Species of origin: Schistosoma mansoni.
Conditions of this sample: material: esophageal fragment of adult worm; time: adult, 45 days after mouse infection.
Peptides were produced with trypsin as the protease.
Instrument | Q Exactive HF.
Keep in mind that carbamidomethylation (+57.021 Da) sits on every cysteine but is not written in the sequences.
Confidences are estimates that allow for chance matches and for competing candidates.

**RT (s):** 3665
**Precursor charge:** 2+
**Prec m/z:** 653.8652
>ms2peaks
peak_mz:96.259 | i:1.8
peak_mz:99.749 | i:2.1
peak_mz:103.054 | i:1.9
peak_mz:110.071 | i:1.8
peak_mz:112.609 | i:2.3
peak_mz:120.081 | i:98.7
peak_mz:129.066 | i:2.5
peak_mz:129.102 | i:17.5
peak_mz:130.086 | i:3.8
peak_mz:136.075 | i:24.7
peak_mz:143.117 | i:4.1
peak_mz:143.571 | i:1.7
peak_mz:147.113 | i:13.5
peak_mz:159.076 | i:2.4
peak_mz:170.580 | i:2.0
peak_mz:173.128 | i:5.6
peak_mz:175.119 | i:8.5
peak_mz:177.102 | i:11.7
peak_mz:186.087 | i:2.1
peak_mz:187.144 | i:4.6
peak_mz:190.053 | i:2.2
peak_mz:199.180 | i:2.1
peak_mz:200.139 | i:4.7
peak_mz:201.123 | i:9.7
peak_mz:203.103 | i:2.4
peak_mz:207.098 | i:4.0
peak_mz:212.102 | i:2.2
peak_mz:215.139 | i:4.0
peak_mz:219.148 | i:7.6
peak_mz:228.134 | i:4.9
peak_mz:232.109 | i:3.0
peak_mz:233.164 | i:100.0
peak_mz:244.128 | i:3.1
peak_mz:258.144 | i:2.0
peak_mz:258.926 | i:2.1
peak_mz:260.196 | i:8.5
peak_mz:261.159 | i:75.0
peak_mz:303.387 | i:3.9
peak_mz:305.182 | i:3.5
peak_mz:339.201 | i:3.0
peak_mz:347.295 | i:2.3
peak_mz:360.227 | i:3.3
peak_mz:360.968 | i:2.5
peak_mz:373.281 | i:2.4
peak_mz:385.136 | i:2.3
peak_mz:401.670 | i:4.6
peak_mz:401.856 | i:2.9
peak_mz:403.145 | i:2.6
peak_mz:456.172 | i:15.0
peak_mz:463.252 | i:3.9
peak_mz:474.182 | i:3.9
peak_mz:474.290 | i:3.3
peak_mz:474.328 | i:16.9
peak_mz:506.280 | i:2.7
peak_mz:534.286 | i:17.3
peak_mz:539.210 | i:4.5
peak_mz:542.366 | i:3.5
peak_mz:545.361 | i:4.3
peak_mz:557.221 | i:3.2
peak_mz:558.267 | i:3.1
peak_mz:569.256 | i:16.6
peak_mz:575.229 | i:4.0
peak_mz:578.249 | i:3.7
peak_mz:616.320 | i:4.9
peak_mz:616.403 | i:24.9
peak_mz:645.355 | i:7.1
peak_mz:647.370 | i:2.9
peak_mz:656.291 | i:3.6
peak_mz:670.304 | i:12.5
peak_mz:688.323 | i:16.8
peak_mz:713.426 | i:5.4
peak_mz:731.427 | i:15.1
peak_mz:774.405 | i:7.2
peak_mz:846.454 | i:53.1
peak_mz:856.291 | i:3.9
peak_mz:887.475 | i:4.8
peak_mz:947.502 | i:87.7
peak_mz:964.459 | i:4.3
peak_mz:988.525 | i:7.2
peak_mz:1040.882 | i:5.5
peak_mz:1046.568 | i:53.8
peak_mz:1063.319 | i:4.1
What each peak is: 233.164 = a2+; 120.081 = imm F; 947.502 = y9+; 261.159 = b2+; 1046.568 = y10+; 846.454 = y8+; 616.403 = y6+; 129.102 = y1-H2O+; 474.328 = y4+; 731.427 = y7+; 147.113 = y1+; 201.123 = internal VT; 260.196 = y2+; 645.355 = parent-NH3++; 173.128 = internal VT-CO; 187.144 = internal TI-CO; 545.361 = y5+; 215.139 = internal TI; 130.086 = y1-NH3+; 360.227 = b3+; 244.128 = internal AAT; 403.145 = internal TN(+0.98)DA; 373.281 = y3+
ID: LFVTN(+0.98)DAATILK
Match confidence: 0.99
Competing matches: none found
Modified residues: deamidation on N5; Formula: C60H99N13O19; Share of listed intensity explained: 67%; Protein's organism: Schistosoma mansoni; Observed mass: 1305.716 Da; Order taken from the database: L1-F2